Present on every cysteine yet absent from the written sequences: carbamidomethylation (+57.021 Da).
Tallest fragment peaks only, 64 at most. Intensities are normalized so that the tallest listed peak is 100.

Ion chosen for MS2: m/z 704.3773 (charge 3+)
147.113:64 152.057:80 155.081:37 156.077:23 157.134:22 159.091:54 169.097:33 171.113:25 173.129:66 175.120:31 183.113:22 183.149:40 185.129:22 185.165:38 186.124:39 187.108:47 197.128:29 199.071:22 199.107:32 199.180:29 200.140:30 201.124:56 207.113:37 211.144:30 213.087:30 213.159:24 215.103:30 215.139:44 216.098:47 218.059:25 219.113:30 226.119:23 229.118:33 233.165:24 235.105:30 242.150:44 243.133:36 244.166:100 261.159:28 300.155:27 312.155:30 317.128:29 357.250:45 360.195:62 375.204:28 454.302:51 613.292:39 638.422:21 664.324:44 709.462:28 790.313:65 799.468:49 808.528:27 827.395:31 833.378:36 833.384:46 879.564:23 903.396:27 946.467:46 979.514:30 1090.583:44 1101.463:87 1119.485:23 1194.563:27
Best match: RGTDECAIESIAVAAIPIPK - firm, 99%
Error: +0.4 ppm
Intensity explained: 24%
Organism: Mus musculus
Precursor neutral mass: 2110.110 Da
Order not fixed by the main ion series: R1-A7, E9-I11, A15-I16
Peak labels:
- 147.113: y1 +K
- 244.166: y2 +P
- 357.250: y3 +I
- 454.302: y4 +P
- 638.422: y6 +AI
- 709.462: y7 +A
- 808.528: y8 +V
- 879.564: y9 +A
- 790.313: b7
- 903.396: b8 +I
- 1101.463: b10-H2O
- 242.150: AVA internal

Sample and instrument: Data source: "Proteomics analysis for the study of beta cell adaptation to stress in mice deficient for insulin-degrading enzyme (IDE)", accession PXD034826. The origin of the sample is Mus musculus. Sample conditions: strain: NOD; material: pancreatic islets. The sample was digested using trypsin. The mass spectrometer was timsTOF. Fragment peaks have been charge-reduced to 1+ wherever their charge could be determined.